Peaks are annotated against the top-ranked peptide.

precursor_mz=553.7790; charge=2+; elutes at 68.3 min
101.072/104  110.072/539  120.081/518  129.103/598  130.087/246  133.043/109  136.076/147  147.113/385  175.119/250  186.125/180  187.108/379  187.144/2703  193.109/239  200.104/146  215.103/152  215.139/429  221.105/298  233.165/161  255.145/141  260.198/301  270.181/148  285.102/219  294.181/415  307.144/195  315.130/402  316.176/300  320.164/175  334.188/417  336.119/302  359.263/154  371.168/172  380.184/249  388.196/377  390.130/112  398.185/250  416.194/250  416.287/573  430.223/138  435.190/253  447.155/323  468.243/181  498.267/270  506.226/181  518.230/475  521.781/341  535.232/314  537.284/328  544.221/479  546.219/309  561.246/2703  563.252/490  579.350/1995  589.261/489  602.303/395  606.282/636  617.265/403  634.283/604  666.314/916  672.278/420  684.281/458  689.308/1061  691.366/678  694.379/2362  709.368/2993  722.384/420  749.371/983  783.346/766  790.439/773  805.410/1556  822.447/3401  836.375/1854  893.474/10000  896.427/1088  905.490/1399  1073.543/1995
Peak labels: {"Imm-H": 110.072, "Imm-F": 120.081, "y1-18": 129.103, "y1-17": 130.087, "y1": 147.113, "b2-64": 221.105, "b2": 285.102, "y2": 294.181, "b3-64": 334.188, "b3": 398.185, "internal PNGF": 416.194, "y4": 498.267, "b6-64": 602.303, "b6": 666.314, "y6": 709.368, "b7-64": 749.371, "y7": 822.447, "y8-64": 905.490}
Possible peptides:
  HM[Oxidation]LPNGFFK (confidence 0.99)
Chemical formula: C52H75N13O12S | Error: +5.0 ppm | Bonds covered: 6 of 8 | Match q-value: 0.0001 | Protein: Ribosomal protein L32, putative (BN1205_108820, B6KLD4) | Neutral mass: 1105.543 Da | Stretches of unproven order: H1-M2, P4-N5
Likely co-fragmented peptide: TIAQDYGVLK, charge 2, m/z 554.31; its peaks: b2 215.139, y2 260.198, y3 359.263, y4 416.287, y5 579.350, y6 694.379, y8 893.474

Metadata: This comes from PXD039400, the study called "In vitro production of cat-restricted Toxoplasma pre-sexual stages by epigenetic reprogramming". The study covers Homo sapiens and Toxoplasma gondii RH. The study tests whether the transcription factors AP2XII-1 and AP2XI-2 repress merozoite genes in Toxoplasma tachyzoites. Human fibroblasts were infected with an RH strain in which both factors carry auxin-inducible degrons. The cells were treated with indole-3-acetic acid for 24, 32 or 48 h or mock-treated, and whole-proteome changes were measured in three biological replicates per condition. The sample: strain: RH AP2XII-1 mAID / AP2XI-2 mAID; material: infected human foreskin fibroblast cells; genotype: AP2XII-1 and AP2XI-2 conditional double knockdown (auxin-inducible degron); treatment: indole-3-acetic acid (AP2 depletion); time: 48 h; medium: DMEM with 10% fetal bovine serum. Proteolytic enzyme: trypsin. The instrument was Q Exactive HF.